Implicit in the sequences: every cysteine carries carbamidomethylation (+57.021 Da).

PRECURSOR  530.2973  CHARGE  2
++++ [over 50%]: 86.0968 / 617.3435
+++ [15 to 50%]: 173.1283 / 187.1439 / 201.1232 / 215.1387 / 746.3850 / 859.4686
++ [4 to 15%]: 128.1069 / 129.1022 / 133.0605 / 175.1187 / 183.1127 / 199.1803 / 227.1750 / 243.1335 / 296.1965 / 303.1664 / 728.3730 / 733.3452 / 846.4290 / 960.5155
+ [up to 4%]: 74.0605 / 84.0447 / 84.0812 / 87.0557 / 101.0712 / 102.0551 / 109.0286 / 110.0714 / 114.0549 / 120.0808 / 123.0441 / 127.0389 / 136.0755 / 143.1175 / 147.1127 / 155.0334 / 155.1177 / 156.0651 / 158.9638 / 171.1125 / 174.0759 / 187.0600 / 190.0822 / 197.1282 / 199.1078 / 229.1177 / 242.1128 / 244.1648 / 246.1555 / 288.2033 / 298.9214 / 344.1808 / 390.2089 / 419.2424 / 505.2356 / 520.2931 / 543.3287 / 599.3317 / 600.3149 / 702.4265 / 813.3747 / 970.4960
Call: VTIEPTMLR, probability 99%
Precursor error: +0.6 ppm
Bond coverage: 8 of 8
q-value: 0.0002
Protein match: Putative subtilase family protein (NCAV_0189, A0A2K5AP55)
Neutral mass: 1058.580 Da
Stretches of unproven order: none
Peak assignments: {"imm T": 74.0605, "imm E-H2O": 84.0447, "imm L/I": 86.0968, "imm E": 102.0551, "int PT-CO": 171.1125, "a2": 173.1283, "y1": 175.1187, "b2-H2O": 183.1127, "int TI-CO": 187.1439, "int TI-H2O": 197.1282, "int PT": 199.1078, "b2": 201.1232, "int TI": 215.1387, "int IE": 243.1335, "y2": 288.2033, "b3-H2O": 296.1965, "int TIE": 344.1808, "y3": 419.2424, "y4": 520.2931, "y5-H2O": 599.3317, "y5-NH3": 600.3149, "y5": 617.3435, "y6-H2O": 728.3730, "y6": 746.3850, "y7": 859.4686, "y8": 960.5155}

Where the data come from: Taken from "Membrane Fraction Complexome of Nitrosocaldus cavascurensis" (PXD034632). In terms of species, the sample is from Candidatus Nitrosocaldus cavascurensis. The study investigates the subunit composition of the archaeal ammonia monooxygenase (AMO) complex using blue-native PAGE complexome profiling of membrane protein complexes. This dataset covers the thermophilic ammonia-oxidizing archaeon Nitrosocaldus cavascurensis, grown as a bioreactor batch culture; selected gel bands from one membrane preparation were analysed by mass spectrometry. Sample conditions: material: cell membrane fraction; medium: freshwater medium with 1 mM ammonium chloride and 1 mM pyruvate; setting: bioreactor batch culture at 68 °C, pH 7.0; extract: n-dodecyl-beta-D-maltoside solubilized membrane proteins, blue-native PAGE gel bands. Proteolysis was carried out with trypsin. Source instrument: Q Exactive HF. Fragment peaks have been charge-reduced to 1+ wherever their charge could be determined.